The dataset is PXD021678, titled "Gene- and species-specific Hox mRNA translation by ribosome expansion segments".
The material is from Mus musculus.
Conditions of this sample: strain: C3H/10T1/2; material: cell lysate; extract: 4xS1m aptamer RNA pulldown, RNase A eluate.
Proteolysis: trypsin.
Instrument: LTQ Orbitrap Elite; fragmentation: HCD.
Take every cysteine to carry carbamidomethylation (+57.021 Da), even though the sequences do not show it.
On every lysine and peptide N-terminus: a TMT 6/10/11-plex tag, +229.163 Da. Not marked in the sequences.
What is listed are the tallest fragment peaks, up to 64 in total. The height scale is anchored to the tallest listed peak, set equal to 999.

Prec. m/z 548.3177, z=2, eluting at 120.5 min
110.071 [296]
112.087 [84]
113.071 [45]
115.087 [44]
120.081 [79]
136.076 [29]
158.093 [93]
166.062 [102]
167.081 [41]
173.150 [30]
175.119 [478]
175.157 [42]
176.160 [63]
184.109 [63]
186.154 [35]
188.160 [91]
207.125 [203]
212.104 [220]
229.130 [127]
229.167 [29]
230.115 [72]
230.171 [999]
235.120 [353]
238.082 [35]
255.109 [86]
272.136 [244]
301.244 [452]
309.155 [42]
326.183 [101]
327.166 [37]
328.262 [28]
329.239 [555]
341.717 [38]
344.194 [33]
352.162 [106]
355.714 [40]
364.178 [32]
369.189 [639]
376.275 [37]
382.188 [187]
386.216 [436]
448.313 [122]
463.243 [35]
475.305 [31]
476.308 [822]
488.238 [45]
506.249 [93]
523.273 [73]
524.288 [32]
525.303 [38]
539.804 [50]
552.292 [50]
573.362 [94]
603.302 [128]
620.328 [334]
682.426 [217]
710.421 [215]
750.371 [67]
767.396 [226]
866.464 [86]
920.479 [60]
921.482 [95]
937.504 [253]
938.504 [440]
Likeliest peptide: VFPHPNR, 98%
Modifications: only the fixed ones; Elemental formula: C48[13C]4H79N14[15N]O11; Calculated mass: 1094.6188 Da; Error: +1.9 ppm; Bonds covered: 5 of 6; Taxon: Mus musculus; Neutral mass: 1094.621 Da
Interpreted peaks:
- whole tag, 230.171
- b(2), 476.308
- y(3)-17, 369.189
- b(1), 329.239
- y(1), 175.119
- a(1), 301.244
- y(3), 386.216
- PH internal, 235.120
- y(5), 620.328
- imm. H, 110.071
- y(2)-17, 272.136
- y(6), 767.396
- PN internal, 212.104
- a(4), 682.426
- b(4), 710.421
- PH-28 internal, 207.125
- FPH internal, 382.188
- y(5)-17, 603.302
- a(2), 448.313
- b(3), 573.362
- y(1)-17, 158.093
- y(4)-17, 506.249
- imm. R-17, 112.087
- imm. F, 120.081
- y(4), 523.273
- y(6)-17, 750.371
- PN-28 internal, 184.109
- prec-17^2, 539.804
- b(4)^2, 355.714